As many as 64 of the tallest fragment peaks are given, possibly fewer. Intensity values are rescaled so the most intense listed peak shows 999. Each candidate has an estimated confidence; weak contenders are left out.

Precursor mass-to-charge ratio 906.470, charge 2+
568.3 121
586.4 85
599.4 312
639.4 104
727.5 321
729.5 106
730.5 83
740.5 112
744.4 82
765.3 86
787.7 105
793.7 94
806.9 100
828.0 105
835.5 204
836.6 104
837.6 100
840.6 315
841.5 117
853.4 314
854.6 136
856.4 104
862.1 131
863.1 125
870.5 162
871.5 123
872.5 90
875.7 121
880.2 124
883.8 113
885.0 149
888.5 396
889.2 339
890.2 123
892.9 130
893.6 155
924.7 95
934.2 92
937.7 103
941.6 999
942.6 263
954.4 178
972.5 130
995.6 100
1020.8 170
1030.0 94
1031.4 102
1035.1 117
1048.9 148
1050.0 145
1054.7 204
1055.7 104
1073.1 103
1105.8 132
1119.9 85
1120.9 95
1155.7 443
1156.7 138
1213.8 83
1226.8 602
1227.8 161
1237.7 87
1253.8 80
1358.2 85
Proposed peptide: ENQTLATITLQNYFR
Reliability: confident
Elemental formula: C80H126N22O26; Theoretical neutral mass: 1810.9214 Da; Cleavages seen: 7 of 14; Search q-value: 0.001; Order not fixed by the main ion series: E1-L5, N12-R15
Assignments: 941.6 is y7; 1226.8 is y10; 1155.7 is y9; 727.5 is y5; 840.6 is y6; 599.4 is y4; 942.6 is y7 isotope; 1054.7 is y8; 1227.8 is y10 isotope; 1156.7 is y9 isotope; 972.5 is b9; 568.3 is b5-H2O; 841.5 is y6 isotope; 740.5 is b7-H2O; 639.4 is b6-H2O; 1055.7 is y8 isotope; 586.4 is b5; 1213.8 is b11

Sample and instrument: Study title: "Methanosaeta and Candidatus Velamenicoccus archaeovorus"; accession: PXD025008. Experimental condition: run type: fraction series; organism: Methanosaeta and Candidatus Velamenicoccus archaeovorus (enrichment culture); material: cells; medium: methanogenic medium with limonene as carbon source; fraction: gel slice 01. Digested with trypsin. Instrument = LTQ Orbitrap Velos; fragmentation = CID. Fragment m/z values are accurate only to about 0.5.